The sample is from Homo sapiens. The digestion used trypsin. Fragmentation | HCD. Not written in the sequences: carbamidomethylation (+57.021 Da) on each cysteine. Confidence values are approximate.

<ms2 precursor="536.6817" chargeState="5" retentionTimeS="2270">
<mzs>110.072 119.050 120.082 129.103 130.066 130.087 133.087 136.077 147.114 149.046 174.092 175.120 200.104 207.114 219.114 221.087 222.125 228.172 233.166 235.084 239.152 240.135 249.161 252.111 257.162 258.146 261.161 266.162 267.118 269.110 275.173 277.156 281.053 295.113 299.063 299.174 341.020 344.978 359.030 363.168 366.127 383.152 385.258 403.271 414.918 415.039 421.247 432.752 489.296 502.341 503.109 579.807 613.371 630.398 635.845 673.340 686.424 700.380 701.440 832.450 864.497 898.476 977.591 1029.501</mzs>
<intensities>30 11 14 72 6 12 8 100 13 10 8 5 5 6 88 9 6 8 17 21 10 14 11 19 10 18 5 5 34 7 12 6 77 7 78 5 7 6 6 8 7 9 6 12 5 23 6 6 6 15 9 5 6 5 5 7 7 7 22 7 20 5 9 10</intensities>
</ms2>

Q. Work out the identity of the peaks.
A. y1 +K (147.114), y2 +Q (275.173), y3 +K (403.271), y4 +V (502.341), y5 +Q (630.398), y6 +A (701.440), y7 +Y (864.497), y7²⁺ (432.752), y8 +L (977.591), y8²⁺ (489.296), y10³⁺ +HK (414.918), b2 +YM (295.113), y1-H2O (129.103), y1-NH3 (130.087), y2-H2O (257.162), y2-NH3 (258.146), y3-H2O (385.258), y5-NH3 (613.371), a2 (267.118), AQV internal (299.174), YAQ internal (363.168), MNH internal (383.152), H immonium (110.072), F immonium (120.082), Y immonium (136.077)

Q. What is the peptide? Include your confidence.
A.
1. YMNHMQSLRFEHKLYAQVKQK | very high

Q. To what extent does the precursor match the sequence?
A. Error in ppm: +5.5 (calculated m/z 536.6787).